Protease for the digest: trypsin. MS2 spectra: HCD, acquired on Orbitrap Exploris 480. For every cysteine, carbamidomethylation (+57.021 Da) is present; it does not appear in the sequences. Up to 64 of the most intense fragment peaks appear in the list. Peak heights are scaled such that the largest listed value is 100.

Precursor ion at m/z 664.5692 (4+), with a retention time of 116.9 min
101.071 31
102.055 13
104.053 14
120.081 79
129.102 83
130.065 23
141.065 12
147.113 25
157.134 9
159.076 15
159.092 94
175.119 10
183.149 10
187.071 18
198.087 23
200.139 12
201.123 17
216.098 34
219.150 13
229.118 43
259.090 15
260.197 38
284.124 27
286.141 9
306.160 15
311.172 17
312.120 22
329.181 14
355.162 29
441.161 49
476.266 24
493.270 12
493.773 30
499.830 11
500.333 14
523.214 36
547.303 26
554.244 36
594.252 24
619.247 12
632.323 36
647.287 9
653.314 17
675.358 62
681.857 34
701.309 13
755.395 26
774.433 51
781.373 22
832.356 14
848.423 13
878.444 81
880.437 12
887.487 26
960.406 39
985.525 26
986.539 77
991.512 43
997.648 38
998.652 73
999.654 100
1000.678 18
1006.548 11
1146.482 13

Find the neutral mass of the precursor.
Neutral mass = 4 × (m/z − 1.00728) = 2654.248 Da.

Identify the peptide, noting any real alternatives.
ADQEKEMQWFVDAAKPFAGMDIK
Confidence in the match: very strong

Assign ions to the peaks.
y1: 147.113
y2: 260.197
y8: 878.444
y9: 1006.548
y12^2+: 632.323
y13^2+: 681.857
y14^2+: 755.395
y15^2+: 848.423
b2: 187.071
b6: 701.309
b7: 832.356
b8: 960.406
b9: 1146.482
b10^2+: 647.287
y1-18: 129.102
a2: 159.076
internal VDA: 286.141
imm. Q: 101.071
imm. E: 102.055
imm. M: 104.053
imm. F: 120.081
imm. W: 159.092

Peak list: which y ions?
y1, y2, y8, y9, y12, y13, y14 and y15.

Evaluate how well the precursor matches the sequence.
The error is -1.2 ppm, given a calculated m/z of 664.5700.

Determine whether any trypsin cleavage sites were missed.
n = 1; after K5.

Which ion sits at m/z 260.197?
The peak at m/z 260.197 belongs to y2, i.e. the last 2 residues (IK), charge 1+.